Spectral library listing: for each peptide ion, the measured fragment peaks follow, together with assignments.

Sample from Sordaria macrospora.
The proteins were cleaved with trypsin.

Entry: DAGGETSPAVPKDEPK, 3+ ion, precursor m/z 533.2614
110.070  6
129.102  22 [y1-H2O]
130.087  5 [y1-NH3]
141.066  13
143.117  4
147.113  7 [y1]
159.076  90 [a2]
161.092  3
169.097  13 [internal PA]
171.076  6
173.129  7
175.087  13
175.118  6
185.093  3 [internal SP]
185.164  5
187.071  49 [b2]
199.072  3
214.083  4
225.043  3
226.155  8 [y2-H2O]
229.093  6
239.094  7
244.093  17 [b3]
244.165  25 [y2]
246.155  7
256.129  5 [internal SPA]
268.166  7 [internal PAV]
270.109  4
355.197  9 [y3-H2O]
357.192  6 [y6(2+)]
373.209  3 [y3]
375.198  8
379.125  3
414.161  7
425.166  5
432.174  4
433.195  5
470.224  13 [y4-H2O]
474.268  14
488.237  4 [y4]
559.341  4
584.814  6 [y11(2+)]
601.224  5
676.337  5
681.312  3
683.250  4
695.375  8 [y6-H2O]
697.417  4
699.331  3
713.383  95 [y6]
737.383  11
747.372  5
765.368  3
782.311  4
812.452  9 [y7]
851.394  6
865.382  5
883.485  10 [y8]
922.437  6
937.509  5
980.541  100 [y9]
1067.573  18 [y10]
1168.581  7
1411.707  12 [y14]
Reliability: confident

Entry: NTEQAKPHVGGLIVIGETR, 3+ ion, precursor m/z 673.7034
143.079  8
171.076  14
175.119  10 [y1]
185.164  9
188.103  28 [a2]
198.088  10 [b2-H2O]
198.514  5
199.072  5 [b2-NH3]
200.139  6 [internal AK]
216.097  36 [b2]
235.119  17 [internal PH]
240.097  8 [internal EQ-H2O]
258.108  8 [internal EQ]
267.117  4
276.167  26 [y2]
327.129  10 [b3-H2O]
327.201  4 [internal VGGL]
328.114  5 [b3-NH3]
345.141  5 [b3]
453.725  5 [b8(2+)]
462.228  37 [y4]
473.201  8 [b4]
489.262  8
526.221  4 [b5-H2O]
533.317  4
544.235  6 [b5]
560.278  11 [b11(2+)]
561.310  5 [internal PHVGGL]
575.314  52 [y5]
602.825  15
616.357  4
616.823  20 [b12(2+)]
625.863  7 [y12(2+)]
629.376  4
638.335  11
644.348  4
659.362  10
667.696  5 [prec-H2O(3+)]
691.349  4
722.896  5 [b14(2+)]
738.435  11 [y14(2+)]
760.441  4
767.361  3
773.960  18 [y15(2+)]
787.466  49 [y7]
820.444  5
828.969  12 [y16-H2O(2+)]
829.482  17 [y16-NH3(2+)]
836.450  4
837.981  13 [y16(2+)]
893.495  15 [y17-H2O(2+)]
900.543  4 [y8]
902.507  25 [y17(2+)]
906.434  9 [b8]
957.577  17 [y9]
1014.589  100 [y10]
1015.579  10
1052.509  10
1113.661  32 [y11]
1119.546  4 [b11]
1250.706  4 [y12]
1282.636  5
1347.771  55 [y13]
1348.757  4
Reliability: confident

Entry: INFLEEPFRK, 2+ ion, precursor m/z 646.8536
101.070  7
102.055  8 [Imm-E]
110.071  10
120.081  36 [Imm-F]
129.102  17 [y1-H2O]
130.086  7 [y1-NH3]
136.076  24
141.103  6
147.113  12 [y1]
159.091  37
170.060  3
171.149  33
175.119  8
183.113  13
187.144  6
199.144  8
211.108  10 [b2-NH3]
214.086  4
217.080  4
228.134  90 [b2]
233.164  20 [internal FL-CO]
234.124  19 [internal NF-CO]
243.135  3 [internal LE]
261.161  6 [internal FL]
262.117  10 [internal NF]
289.133  8
306.159  12
330.181  13 [y5-NH3(2+)]
345.140  3
375.202  51 [b3]
399.273  10
419.240  9
431.259  6
443.265  11
459.752  3 [y7(2+)]
488.284  4 [b4]
530.303  7 [y4-NH3]
533.288  14 [y8(2+)]
547.334  56 [y4]
548.281  4
568.323  4
590.313  20 [y9(2+)]
617.313  7
637.824  4
649.857  5
658.365  8 [y5-H2O]
659.325  4
676.380  41 [y5]
677.321  14
726.380  10
764.376  10
787.409  11 [y6-H2O]
790.406  10
805.420  100 [y6]
898.443  24
911.438  3
918.503  78 [y7]
919.476  3
937.484  13
1061.501  6
1062.490  9
1065.569  75 [y8]
1179.618  17 [y9]
1190.578  13
Reliability: confident

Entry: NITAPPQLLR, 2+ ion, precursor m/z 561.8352
84.045  6 [Imm-Q-NH3]
84.081  6
86.097  65 [Imm-L/I]
87.055  4 [a1]
88.040  6
101.071  5 [Imm-Q]
110.072  5
115.087  3
120.081  19
129.103  11
130.086  2
136.076  8
141.102  5
145.097  4 [internal TA-CO]
147.113  5
155.118  9
167.081  5
173.092  3 [internal TA]
173.129  8
175.119  9 [y1]
183.113  14
184.108  5
187.144  2 [internal IT-CO]
197.129  3 [internal IT-H2O]
199.180  18 [internal LL-CO]
200.139  100 [a2]
201.123  3
207.113  3
212.103  31
215.139  3 [internal IT]
227.102  2
227.175  4 [internal LL]
228.134  32 [b2]
259.122  3
294.144  2
296.159  2
311.171  21 [b3-H2O]
317.175  3
329.182  7 [b3]
340.187  3
345.213  13
362.229  25 [y6(2+)]
382.208  7 [b4-H2O]
448.245  4
448.749  10
451.229  3
458.296  5
489.181  4
496.250  3
544.286  6
549.337  3 [internal PPQLL]
626.397  11 [y5]
663.412  3
684.393  29
693.316  3
706.426  9 [y6-NH3]
723.451  94 [y6]
794.491  28 [y7]
799.445  5
851.508  3
895.536  100 [y8]
896.496  16
1018.603  6
1103.567  4
Reliability: confident

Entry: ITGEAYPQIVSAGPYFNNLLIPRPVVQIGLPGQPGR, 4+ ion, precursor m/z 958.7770
326.171  8
329.192  3 [y3]
339.202  8 [internal PQI]
359.156  4 [internal TGEA]
411.260  3
438.271  5 [internal PQIV]
439.253  5
472.238  3 [b5]
504.210  4
522.219  8
525.299  2 [internal PQIVS]
590.280  4
607.306  5 [a6]
611.327  31 [y6]
617.288  5 [b6-H2O]
635.302  13 [b6]
653.359  2
677.404  2 [internal PRPVVQ]
781.429  13 [y8]
836.528  5
837.521  3
843.523  2
847.508  3
860.412  11 [b8]
894.506  3 [y9]
956.573  2
960.604  3
964.440  3
973.498  13 [b9]
1061.616  3
1063.508  2
1070.642  3
1072.565  9 [b10]
1096.640  13
1211.664  3
1212.649  3
1218.710  5
1230.635  2 [b12]
1265.215  3
1287.657  3 [b13]
1288.644  5
1293.210  3 [y24-NH3(2+)]
1317.762  4 [y13]
1337.236  4 [y25(2+)]
1337.756  6
1339.739  2
1340.761  3
1372.236  3
1380.783  7
1381.250  15
1401.720  8
1570.915  64 [y15]
1684.011  35 [y16]
1777.992  5
1797.083  100 [y17]
1910.179  20 [y18]
2024.209  24 [y19]
2138.245  28 [y20]
2285.313  22 [y21]
2448.365  5 [y22]
2545.431  52 [y23]
2602.455  39 [y24]
2859.553  15
2972.632  4
Reliability: confident

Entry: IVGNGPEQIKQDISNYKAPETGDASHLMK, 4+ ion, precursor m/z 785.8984
227.096  3
229.093  4 [internal GNG]
231.097  2 [internal ET]
270.182  4 [b3]
278.152  4 [y2]
292.165  5 [internal YK]
355.161  3 [internal PEQ]
365.146  2 [internal SNY]
391.237  3 [y3]
485.270  2 [internal IKQD]
525.268  2
528.299  3 [y4]
564.277  3
615.333  4 [y5]
679.306  4
686.362  15 [y6]
737.379  2
769.388  2
773.379  4
792.392  3
801.385  2 [y7]
849.417  4
858.409  7 [y8]
863.425  2
863.934  5
872.937  4
874.908  2 [y16(2+)]
875.417  6
908.406  4
909.425  3
920.467  6
952.481  3
959.461  13 [y9]
989.468  3
1010.164  2
1010.503  5
1039.454  5
1048.530  4
1053.492  3
1067.510  6
1088.511  5 [y10]
1116.571  3
1167.551  4 [y11-H2O]
1168.536  3 [y11-NH3]
1174.088  2
1177.549  2
1180.594  4
1185.559  100 [y11]
1187.551  17
1256.590  44 [y12]
1384.693  8 [y13]
1515.768  3
1544.738  2
1545.716  3
1673.829  5
1727.845  8
1743.862  21
1842.909  3
1861.915  9 [y17]
1955.974  2
2233.103  10 [y20]
2281.120  3
2911.399  13 [y27-NH3]
2929.417  62
Reliability: confident